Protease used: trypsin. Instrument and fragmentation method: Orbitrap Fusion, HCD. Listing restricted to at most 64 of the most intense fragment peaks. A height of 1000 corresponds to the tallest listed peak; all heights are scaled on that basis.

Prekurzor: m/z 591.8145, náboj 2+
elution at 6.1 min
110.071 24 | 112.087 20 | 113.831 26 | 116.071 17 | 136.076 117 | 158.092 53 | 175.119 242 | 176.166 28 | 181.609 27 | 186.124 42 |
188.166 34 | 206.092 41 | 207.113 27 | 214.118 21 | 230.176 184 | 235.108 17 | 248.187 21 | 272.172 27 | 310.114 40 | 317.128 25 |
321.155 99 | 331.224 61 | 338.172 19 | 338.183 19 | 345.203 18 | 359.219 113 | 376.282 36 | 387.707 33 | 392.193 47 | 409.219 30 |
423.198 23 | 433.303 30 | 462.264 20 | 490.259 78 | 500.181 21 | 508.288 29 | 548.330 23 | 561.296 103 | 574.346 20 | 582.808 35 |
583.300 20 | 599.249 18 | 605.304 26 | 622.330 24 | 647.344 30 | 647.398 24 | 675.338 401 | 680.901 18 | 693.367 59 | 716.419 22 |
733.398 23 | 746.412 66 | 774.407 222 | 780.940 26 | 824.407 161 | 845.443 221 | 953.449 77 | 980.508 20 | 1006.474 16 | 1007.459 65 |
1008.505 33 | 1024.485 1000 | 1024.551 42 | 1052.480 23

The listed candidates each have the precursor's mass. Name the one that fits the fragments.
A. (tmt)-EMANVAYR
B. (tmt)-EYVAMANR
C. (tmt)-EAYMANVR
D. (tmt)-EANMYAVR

A; (tmt)-EMANVAYR. Ion types: b and y; matched: 14 for A, 4 for B, 4 for C and 6 for D.

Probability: 99%
Labelled peaks: y1+ at 175.119, y2+ at 338.183, y3+ at 409.219, y4+ at 508.288, y5+ at 622.330, y6+ at 693.367, y7+ at 824.407, b1+ at 359.219, b2+ at 490.259, b3+ at 561.296, b4+ at 675.338, b5+ at 774.407, b6+ at 845.443, b7+ at 1008.505, y1-NH3+ at 158.092, y2-NH3+ at 321.155, y3-NH3+ at 392.193, y5-NH3+ at 605.304, a1+ at 331.224, a2+ at 462.264, a4+ at 647.344, a5+ at 746.412, a7+ at 980.508, parent-H2O++ at 582.808, parent-NH3++ at 583.300, internal NV-CO at 186.124, internal AY-CO at 207.113, internal NV at 214.118, internal AY at 235.108, internal MAN at 317.128, Imm-R-NH3 at 112.087, Imm-Y at 136.076